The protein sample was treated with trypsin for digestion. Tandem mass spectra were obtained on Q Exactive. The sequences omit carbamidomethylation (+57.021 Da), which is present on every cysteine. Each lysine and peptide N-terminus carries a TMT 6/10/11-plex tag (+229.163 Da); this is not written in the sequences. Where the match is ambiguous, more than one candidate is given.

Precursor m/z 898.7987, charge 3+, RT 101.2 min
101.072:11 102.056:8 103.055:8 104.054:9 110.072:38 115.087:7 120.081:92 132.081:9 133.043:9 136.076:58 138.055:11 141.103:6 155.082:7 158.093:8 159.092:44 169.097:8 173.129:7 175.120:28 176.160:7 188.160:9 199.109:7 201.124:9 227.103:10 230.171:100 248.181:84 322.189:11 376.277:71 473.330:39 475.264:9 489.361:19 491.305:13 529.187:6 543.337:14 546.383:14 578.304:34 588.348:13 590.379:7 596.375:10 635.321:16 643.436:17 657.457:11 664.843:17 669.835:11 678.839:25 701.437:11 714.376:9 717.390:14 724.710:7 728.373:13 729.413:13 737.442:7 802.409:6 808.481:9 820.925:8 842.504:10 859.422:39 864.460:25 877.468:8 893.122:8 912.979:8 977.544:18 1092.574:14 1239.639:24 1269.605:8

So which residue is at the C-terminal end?
R = arginine.

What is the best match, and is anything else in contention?
NRIPESGGDNSVFDIFELTGAAR (99%)

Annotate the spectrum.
{"immonium E": 102.056, "immonium F": 120.081, "y1-NH3": 158.093, "y1": 175.120, "cleaved tag": 230.171, "y5": 475.264, "b9++": 578.304, "y6": 588.348, "b3-NH3": 596.375, "b10++": 635.321, "b11-H2O++": 669.835, "b11++": 678.839, "y7": 717.390, "b12++": 728.373, "b14++": 859.422, "y8": 864.460, "precursor-NH3+++": 893.122, "y9": 977.544, "y10": 1092.574, "y11": 1239.639}

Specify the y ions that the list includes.
y1, y5, y6, y7, y8, y9, y10 and y11.

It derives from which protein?
Thrombospondin-1 (THBS1, Q28178), residues 19 to 41; the same sequence is also encoded elsewhere (other genes: 1).

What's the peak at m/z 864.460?
The m/z 864.460 peak is y8, meaning the last 8 residues (FELTGAAR), charge 1+.